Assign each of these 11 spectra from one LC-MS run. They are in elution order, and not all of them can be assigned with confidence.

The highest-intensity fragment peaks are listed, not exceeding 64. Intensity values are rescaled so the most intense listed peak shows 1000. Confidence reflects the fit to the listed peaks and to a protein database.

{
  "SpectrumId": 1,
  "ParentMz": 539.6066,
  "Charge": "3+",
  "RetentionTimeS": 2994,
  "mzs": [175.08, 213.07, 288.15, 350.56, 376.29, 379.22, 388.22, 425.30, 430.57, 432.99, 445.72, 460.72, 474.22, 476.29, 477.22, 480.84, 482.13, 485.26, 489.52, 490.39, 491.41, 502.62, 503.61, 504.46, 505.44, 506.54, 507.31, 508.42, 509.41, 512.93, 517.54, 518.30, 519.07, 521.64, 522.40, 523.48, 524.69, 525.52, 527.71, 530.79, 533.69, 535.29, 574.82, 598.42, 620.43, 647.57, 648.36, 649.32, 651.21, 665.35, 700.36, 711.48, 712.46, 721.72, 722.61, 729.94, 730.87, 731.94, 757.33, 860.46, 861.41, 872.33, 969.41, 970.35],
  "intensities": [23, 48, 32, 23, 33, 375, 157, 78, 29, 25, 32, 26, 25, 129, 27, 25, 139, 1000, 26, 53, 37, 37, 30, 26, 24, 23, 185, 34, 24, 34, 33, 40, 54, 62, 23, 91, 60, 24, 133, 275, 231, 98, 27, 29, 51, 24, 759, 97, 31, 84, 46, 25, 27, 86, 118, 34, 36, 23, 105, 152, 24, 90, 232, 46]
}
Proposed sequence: [TMT6plex]-SAFLPDGC[Carbamidomethyl]DHLR
Confidence: 99%
Competing matches: none found
Calculated mass: 1615.7980 Da
Bonds covered: 9 of 11
Taxon: Homo sapiens
Peak labels: 175.08 [y1] | 288.15 [y2] | 379.22 [y6(2+)] | 388.22 [b2] | 425.30 [y3] | 476.29 [y8-H2O(2+)] | 485.26 [y8(2+)] | 507.31 [a3] | 533.69 [precursor-H2O(3+)] | 535.29 [b3] | 648.36 [b4] | 649.32 [b4 13C] | 665.35 [b10(2+)] | 700.36 [y5] | 721.72 [b11(2+)] | 757.33 [y6] | 860.46 [b6] | 861.41 [b6 13C] | 872.33 [y7] | 969.41 [y8] | 970.35 [y8 13C]

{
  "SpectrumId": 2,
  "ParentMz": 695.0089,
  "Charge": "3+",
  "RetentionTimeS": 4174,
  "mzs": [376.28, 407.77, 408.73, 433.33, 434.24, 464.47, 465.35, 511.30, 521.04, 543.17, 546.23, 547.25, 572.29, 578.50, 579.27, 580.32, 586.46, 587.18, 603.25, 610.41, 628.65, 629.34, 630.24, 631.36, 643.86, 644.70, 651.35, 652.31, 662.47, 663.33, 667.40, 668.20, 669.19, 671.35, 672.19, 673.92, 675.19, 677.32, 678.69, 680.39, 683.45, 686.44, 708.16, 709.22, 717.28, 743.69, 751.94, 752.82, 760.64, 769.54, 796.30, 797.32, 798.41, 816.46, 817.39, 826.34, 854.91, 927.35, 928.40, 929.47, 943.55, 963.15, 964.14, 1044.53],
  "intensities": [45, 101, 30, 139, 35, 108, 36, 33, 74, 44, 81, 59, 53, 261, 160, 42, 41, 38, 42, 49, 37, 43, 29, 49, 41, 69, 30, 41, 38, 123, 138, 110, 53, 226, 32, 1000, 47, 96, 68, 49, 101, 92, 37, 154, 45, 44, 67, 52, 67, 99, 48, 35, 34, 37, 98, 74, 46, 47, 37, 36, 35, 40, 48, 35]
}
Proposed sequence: [TMT6plex]-NSDMHLLDMESM[Oxidation]GK[TMT6plex] picked at isotope +1
Confidence: 99%
Competing matches: none found
Calculated mass: 2080.9997 Da
Bonds covered: 6 of 13
Taxon: Homo sapiens
Peak labels: 376.28 [y1] | 407.77 [b5(2+)] | 433.33 [y2] | 434.24 [y2 13C] | 464.47 [b6(2+) or y6(2+)] | 546.23 [b3] | 578.50 [y8(2+) or b8(2+)] | 667.40 [y4] | 677.32 [b4]

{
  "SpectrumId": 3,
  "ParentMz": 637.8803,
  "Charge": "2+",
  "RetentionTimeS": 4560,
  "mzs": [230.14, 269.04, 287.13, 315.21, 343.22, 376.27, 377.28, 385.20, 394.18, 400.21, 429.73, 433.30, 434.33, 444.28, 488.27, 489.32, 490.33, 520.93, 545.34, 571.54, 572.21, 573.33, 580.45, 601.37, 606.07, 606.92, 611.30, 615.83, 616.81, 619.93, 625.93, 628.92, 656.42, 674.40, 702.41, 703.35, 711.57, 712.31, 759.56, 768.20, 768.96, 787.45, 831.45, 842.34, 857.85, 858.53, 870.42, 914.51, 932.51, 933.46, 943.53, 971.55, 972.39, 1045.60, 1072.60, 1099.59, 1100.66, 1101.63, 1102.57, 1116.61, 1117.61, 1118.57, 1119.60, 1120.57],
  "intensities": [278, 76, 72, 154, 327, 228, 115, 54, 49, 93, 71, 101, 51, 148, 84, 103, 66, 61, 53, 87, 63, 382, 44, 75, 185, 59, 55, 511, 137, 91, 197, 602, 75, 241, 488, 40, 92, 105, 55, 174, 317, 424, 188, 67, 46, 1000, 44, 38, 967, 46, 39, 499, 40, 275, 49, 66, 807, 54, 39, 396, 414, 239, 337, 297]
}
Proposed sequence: [TMT6plex]-LTQ[Deamidated]TLAIER
Confidence: 99%
Competing matches: none found
Calculated mass: 1273.7445 Da
Bonds covered: 8 of 8
Taxon: Homo sapiens
Peak labels: 287.13 [y2-NH3] | 315.21 [a1] | 343.22 [b1] | 400.21 [y3-NH3] | 444.28 [b2] | 488.27 [y4] | 545.34 [a3] | 573.33 [b3] | 601.37 [y5] | 628.92 [precursor-H2O(2+)] | 656.42 [b4-H2O] | 674.40 [b4] | 702.41 [y6] | 703.35 [y6 13C] | 759.56 [a5] | 787.45 [b5] | 831.45 [y7] | 858.53 [b6] | 914.51 [y8-H2O] | 932.51 [y8] | 933.46 [y8 13C] | 943.53 [a7] | 971.55 [b7] | 972.39 [b7 13C] | 1072.60 [a8] | 1100.66 [b8] | 1101.63 [b8 13C]

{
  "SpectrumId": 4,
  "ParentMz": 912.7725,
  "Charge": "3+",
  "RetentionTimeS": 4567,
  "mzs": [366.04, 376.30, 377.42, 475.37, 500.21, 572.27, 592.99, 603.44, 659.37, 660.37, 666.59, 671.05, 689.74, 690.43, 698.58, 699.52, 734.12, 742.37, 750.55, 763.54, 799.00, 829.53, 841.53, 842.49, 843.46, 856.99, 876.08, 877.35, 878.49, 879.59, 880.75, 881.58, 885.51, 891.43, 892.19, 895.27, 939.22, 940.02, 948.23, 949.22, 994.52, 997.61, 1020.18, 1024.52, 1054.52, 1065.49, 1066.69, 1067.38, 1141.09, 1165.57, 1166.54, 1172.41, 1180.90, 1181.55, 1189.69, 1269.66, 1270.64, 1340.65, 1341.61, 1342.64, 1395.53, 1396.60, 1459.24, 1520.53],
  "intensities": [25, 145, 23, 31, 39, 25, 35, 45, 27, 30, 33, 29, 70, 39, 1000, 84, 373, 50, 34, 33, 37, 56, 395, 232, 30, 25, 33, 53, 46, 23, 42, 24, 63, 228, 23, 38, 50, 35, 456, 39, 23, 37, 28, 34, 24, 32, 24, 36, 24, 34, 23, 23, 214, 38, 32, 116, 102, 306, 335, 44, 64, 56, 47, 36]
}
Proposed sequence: [TMT6plex]-QPTWVPDSEAPNC[Carbamidomethyl]M[Oxidation]NC[Carbamidomethyl]QVK[TMT6plex] picked at isotope +1
Confidence: 75%
Competing matches: [TMT6plex]-QPTWVPDSEAPN[Deamidated]C[Carbamidomethyl]M[Oxidation]NC[Carbamidomethyl]QVK[TMT6plex] [20%]
The 1 Da shift has two readings: isotope or deamidation.
Taxon: Homo sapiens
Peak labels under the best match: 376.30 [y1] | 377.42 [y1 13C] | 475.37 [y2] | 603.44 [y3] | 698.58 [y9(2+)] | 734.12 [y10(2+)] | 742.37 [b4] | 763.54 [y4] | 841.53 [b5] | 842.49 [b5 13C] | 948.23 [y14(2+)] | 997.61 [y15(2+)] | 1024.52 [y6] | 1141.09 [y17(2+)] | 1189.69 [y18(2+)] | 1269.66 [b9] | 1270.64 [b9 13C] | 1340.65 [b10]

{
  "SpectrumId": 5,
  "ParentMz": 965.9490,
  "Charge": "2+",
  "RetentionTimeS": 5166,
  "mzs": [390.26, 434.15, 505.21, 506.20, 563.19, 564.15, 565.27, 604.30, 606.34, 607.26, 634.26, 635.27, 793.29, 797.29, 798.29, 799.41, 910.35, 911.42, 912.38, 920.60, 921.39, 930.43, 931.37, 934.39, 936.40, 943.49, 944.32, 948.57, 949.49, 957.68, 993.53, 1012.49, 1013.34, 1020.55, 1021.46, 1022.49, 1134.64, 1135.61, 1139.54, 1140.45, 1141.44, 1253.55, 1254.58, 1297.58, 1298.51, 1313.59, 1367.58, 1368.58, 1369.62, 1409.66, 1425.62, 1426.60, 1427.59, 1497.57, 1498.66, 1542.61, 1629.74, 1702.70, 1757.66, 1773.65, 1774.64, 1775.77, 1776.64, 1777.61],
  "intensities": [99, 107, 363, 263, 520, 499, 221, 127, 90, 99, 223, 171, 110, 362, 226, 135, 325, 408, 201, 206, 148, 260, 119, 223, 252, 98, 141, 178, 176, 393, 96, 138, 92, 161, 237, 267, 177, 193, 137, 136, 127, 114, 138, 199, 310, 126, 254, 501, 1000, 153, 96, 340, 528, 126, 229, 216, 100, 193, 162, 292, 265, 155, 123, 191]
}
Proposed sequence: [TMT6plex]-C[Carbamidomethyl]DEYITQ[Deamidated]LDEMQR
Confidence: 90%
Competing matches: none found
Calculated mass: 1929.8651 Da
Bonds covered: 8 of 12
Taxon: Homo sapiens
Peak labels: 390.26 [b1] | 434.15 [y3] | 505.21 [b2] | 563.19 [y4] | 606.34 [a3] | 634.26 [b3] | 797.29 [b4] | 798.29 [b4 13C] | 910.35 [b5] | 1021.46 [y8] | 1134.64 [y9] | 1253.55 [b8] | 1297.58 [y10] | 1368.58 [b9] | 1426.60 [y11] | 1497.57 [b10]

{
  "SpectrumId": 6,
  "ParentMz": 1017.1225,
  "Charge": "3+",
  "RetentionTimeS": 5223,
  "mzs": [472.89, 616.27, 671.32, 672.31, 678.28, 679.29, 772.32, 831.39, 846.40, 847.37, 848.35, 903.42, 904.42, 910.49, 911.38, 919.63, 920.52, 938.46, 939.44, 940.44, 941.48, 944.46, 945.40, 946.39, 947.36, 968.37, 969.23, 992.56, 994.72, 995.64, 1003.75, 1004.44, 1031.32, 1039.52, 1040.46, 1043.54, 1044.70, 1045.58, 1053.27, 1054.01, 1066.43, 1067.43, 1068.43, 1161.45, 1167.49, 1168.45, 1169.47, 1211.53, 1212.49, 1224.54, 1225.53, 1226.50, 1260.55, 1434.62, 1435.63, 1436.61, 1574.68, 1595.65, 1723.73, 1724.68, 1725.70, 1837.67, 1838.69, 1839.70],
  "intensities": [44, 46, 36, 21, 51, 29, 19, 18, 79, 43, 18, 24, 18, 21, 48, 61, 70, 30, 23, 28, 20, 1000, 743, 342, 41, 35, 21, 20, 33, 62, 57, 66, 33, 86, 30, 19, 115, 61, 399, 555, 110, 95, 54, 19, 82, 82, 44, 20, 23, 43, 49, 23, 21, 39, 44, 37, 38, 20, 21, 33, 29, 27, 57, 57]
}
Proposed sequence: [TMT6plex]-C[Carbamidomethyl]QC[Carbamidomethyl]PAGYTGPLC[Carbamidomethyl]ENPAVPC[Carbamidomethyl]APSPC[Carbamidomethyl]R picked at isotope +1
Confidence: 99%
Competing matches: none found
Calculated mass: 3047.3383 Da
Bonds covered: 12 of 24
Taxon: Homo sapiens
Peak labels: 472.89 [y8(2+)] | 616.27 [y5] | 678.28 [b3] | 679.29 [b3 13C] | 846.40 [b5] | 903.42 [b6] | 904.42 [b6 13C] | 910.49 [b14-H2O(2+)] | 919.63 [b14(2+)] | 944.46 [y8] | 945.40 [y8 13C] | 1043.54 [y9] | 1053.27 [b17(2+)] | 1066.43 [b7] | 1067.43 [b7 13C] | 1167.49 [b8] | 1211.53 [y11] | 1224.54 [b9] | 1434.62 [b11] | 1723.73 [b13] | 1837.67 [b14]

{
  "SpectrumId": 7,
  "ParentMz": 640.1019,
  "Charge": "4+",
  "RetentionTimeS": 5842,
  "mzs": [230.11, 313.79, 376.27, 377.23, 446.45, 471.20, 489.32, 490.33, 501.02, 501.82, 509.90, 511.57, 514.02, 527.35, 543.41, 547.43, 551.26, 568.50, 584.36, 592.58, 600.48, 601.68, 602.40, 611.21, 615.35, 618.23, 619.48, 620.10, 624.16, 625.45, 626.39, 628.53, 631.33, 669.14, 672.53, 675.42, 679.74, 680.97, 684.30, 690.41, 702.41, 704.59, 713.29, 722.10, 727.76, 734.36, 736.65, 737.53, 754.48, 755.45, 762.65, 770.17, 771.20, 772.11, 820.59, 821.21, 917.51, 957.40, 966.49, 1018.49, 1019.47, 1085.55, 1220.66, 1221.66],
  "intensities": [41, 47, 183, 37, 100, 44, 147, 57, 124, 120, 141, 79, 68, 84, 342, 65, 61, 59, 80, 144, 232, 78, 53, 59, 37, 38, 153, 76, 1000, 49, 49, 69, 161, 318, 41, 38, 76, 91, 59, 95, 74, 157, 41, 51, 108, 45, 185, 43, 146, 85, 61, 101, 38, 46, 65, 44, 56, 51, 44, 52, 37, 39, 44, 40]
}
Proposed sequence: [TMT6plex]-QLIGLYTMAHNPNM[Oxidation]THLK[TMT6plex] picked at isotope +1
Confidence: 98%
Competing matches: none found
Calculated mass: 2555.3758 Da
Bonds covered: 12 of 17
Taxon: Homo sapiens
Peak labels: 313.79 [y3(2+)] | 376.27 [y1] | 377.23 [y1 13C] | 446.45 [y9(3+)] | 471.20 [b2] | 489.32 [y2] | 490.33 [y2 13C] | 509.90 [b7(2+)] | 543.41 [y7(2+)] | 584.36 [b3] | 600.48 [y8(2+)] | 626.39 [y3] | 669.14 [y9(2+)] | 704.59 [y10(2+)] | 736.65 [b11(2+)] | 754.48 [b5] | 755.45 [b5 13C] | 770.17 [y11(2+)] | 820.59 [y12(2+)] | 917.51 [b6] | 1018.49 [b7] | 1019.47 [b7 13C] | 1085.55 [y7] | 1220.66 [b9] | 1221.66 [b9 13C]

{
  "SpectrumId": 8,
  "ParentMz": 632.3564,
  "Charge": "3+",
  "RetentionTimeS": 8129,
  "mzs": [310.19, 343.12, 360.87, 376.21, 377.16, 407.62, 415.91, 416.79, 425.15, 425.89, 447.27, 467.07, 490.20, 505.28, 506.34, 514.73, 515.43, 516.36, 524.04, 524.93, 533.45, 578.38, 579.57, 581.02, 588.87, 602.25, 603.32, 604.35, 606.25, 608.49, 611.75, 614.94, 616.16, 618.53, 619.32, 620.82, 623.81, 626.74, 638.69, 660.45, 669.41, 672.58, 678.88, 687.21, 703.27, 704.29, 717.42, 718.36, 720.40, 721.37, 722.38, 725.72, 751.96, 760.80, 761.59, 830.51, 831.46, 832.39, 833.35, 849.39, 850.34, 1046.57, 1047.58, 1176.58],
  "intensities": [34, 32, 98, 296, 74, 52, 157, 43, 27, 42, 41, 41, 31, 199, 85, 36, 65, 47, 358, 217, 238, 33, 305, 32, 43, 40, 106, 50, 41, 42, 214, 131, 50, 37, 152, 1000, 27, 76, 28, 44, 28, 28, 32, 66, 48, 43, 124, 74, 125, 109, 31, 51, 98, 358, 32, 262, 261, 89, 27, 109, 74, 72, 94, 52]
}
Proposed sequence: [TMT6plex]-LFIGGLN[Deamidated]TETNEK[TMT6plex]
Confidence: 90%
Competing matches: none found
Calculated mass: 1894.0453 Da
Bonds covered: 11 of 12
Peak labels: 310.19 [y3(2+)] | 343.12 [b1] | 360.87 [y4(2+)] | 376.21 [y1] | 377.16 [y1 13C] | 415.91 [b6(2+)] | 425.15 [y5(2+)] | 490.20 [b2] | 505.28 [y2] | 506.34 [y2 13C] | 514.73 [b8-H2O(2+)] | 524.04 [b8(2+)] | 533.45 [y7(2+)] | 579.57 [b9-H2O(2+)] | 603.32 [b3] | 604.35 [b3 13C] | 619.32 [y3] | 660.45 [b4] | 717.42 [b5] | 718.36 [b5 13C] | 720.40 [y4] | 760.80 [b12(2+)] | 830.51 [b6] | 849.39 [y5] | 850.34 [y5 13C] | 1046.57 [b8]

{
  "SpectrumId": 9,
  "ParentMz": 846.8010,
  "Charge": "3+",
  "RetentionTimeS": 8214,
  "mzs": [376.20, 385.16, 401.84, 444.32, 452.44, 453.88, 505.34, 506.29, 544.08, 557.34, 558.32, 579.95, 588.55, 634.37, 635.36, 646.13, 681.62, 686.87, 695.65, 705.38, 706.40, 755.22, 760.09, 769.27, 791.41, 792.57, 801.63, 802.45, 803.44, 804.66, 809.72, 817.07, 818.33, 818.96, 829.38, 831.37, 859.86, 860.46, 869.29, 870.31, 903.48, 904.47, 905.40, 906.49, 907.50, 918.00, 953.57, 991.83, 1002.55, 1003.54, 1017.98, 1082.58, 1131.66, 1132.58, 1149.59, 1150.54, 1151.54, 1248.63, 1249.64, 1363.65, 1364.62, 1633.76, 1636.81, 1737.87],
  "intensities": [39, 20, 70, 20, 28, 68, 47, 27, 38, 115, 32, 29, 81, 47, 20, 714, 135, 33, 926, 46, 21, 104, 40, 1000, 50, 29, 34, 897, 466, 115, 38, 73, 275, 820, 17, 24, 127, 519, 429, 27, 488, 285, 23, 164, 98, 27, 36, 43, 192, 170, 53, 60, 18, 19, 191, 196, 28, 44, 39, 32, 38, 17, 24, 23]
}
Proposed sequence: [TMT6plex]-TLLPHDPTADVFVTPAEEK[TMT6plex]
Confidence: 99%
Competing matches: none found
Calculated mass: 2537.3783 Da
Bonds covered: 14 of 18
Taxon: Homo sapiens
Peak labels: 376.20 [y1] | 401.84 [y5(2+)] | 444.32 [b2] | 452.44 [y6(2+)] | 453.88 [b6(2+)] | 505.34 [y2] | 557.34 [b3] | 558.32 [b3 13C] | 588.55 [b9(2+)] | 634.37 [y3] | 635.36 [y3 13C] | 646.13 [b10(2+)] | 695.65 [b11(2+)] | 705.38 [y4] | 706.40 [y4 13C] | 769.27 [b12(2+)] | 791.41 [b5] | 792.57 [b5 13C] | 802.45 [y5] | 803.44 [y5 13C] | 817.07 [y13(2+)] | 818.33 [b13(2+)] | 859.86 [b14-H2O(2+)] | 869.29 [b14(2+)] | 903.48 [y6] | 904.47 [y6 13C] | 906.49 [b6] | 907.50 [b6 13C] | 918.00 [b15(2+)] | 1002.55 [y7] | 1017.98 [b17(2+)] | 1149.59 [y8] | 1248.63 [y9] | 1249.64 [y9 13C] | 1363.65 [y10]

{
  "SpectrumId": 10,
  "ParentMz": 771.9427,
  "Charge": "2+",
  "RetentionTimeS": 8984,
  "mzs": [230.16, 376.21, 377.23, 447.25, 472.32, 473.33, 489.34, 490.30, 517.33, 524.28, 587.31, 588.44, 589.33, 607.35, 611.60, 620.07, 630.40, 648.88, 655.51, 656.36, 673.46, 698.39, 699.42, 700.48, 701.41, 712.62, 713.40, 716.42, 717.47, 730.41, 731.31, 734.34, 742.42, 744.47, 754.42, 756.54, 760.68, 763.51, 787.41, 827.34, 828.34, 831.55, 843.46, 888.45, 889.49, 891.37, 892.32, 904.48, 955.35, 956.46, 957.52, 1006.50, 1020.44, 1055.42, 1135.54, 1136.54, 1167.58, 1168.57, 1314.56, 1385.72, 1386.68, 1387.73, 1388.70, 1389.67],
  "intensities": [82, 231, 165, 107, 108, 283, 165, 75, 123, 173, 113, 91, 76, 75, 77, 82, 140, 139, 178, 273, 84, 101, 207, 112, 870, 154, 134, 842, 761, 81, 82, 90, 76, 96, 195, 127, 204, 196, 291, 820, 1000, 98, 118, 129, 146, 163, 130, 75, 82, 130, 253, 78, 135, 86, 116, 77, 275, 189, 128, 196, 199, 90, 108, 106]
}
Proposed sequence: [TMT6plex]-FFMGN[Deamidated]QVLK[TMT6plex]
Confidence: 99%
Competing matches: none found
Calculated mass: 1541.8682 Da
Bonds covered: 8 of 8
Taxon: Homo sapiens
Peak labels: 376.21 [y1] | 377.23 [b1] | 472.32 [y2-NH3] | 489.34 [y2] | 524.28 [b2] | 588.44 [y3] | 699.42 [y4-NH3] | 700.48 [y4-NH3 13C] | 716.42 [y4] | 827.34 [b5] | 831.55 [y5] | 888.45 [y6] | 955.35 [b6] | 1167.58 [b8] | 1168.57 [b8 13C]

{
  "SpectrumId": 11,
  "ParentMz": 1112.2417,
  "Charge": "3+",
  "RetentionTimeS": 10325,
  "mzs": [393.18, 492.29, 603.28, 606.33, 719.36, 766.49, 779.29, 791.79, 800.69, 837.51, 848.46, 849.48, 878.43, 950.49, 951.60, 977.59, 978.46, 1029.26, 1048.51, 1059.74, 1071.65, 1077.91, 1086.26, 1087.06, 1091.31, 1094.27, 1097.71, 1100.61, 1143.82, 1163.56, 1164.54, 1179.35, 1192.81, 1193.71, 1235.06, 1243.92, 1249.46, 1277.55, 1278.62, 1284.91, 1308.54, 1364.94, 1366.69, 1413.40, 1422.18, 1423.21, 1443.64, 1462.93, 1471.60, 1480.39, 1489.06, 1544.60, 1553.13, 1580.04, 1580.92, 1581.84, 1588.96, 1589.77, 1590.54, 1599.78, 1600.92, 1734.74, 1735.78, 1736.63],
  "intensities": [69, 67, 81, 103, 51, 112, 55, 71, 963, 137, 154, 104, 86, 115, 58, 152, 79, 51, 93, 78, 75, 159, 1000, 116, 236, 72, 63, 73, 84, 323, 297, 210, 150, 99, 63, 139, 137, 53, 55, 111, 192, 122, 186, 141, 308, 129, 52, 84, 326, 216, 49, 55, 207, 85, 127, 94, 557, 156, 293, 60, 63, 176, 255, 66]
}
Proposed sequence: [TMT6plex]-YVNLEEADN[Deamidated]QTLDSYRNEIAYLNK[TMT6plex]
Confidence: 75%
Competing matches: [TMT6plex]-YVNLEEADNQ[Deamidated]TLDSYRNEIAYLNK[TMT6plex] [10%]
Taxon: Homo sapiens
Peak labels under the best match: 393.18 [b1] | 492.29 [b2] | 603.28 [y3] | 606.33 [b3] | 719.36 [b4] | 766.49 [y4] | 800.69 [y11(2+)] | 837.51 [y5] | 848.46 [b5] | 849.48 [b5 13C] | 950.49 [y6] | 951.60 [y6 13C] | 977.59 [b6] | 978.46 [b6 13C] | 1029.26 [y15(2+)] | 1048.51 [b7] | 1071.65 [b16(2+)] | 1086.26 [y16(2+)] | 1163.56 [b8] | 1164.54 [b8 13C] | 1193.71 [y8] | 1235.06 [y19-H2O(2+)] | 1243.92 [y19(2+)] | 1249.46 [b19(2+)] | 1278.62 [b9] | 1284.91 [b20(2+)] | 1308.54 [y20(2+)] | 1366.69 [b21(2+)] | 1413.40 [y22-H2O(2+)] | 1422.18 [y22(2+)] | 1462.93 [y23-H2O(2+)] | 1471.60 [y23(2+)] | 1480.39 [b23(2+)] | 1599.78 [y11] | 1600.92 [y11 13C] | 1735.78 [b13] | 1736.63 [b13 13C]

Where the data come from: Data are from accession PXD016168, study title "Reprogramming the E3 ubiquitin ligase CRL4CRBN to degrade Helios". Taxon: Homo sapiens. Experimental condition: run type: fraction series; strain: Jurkat; material: cells; health: T-cell acute lymphoblastic leukemia cell line; time: 4 hours; tmt channels: vehicle (DMSO) x3, ALV1 1 µM, ALV2 1 µM; fraction: 6. Digestion protease: trypsin. Recorded with CID fragmentation (instrument: Orbitrap Fusion Lumos). Low-resolution MS/MS; allow 0.5 m/z on fragment masses.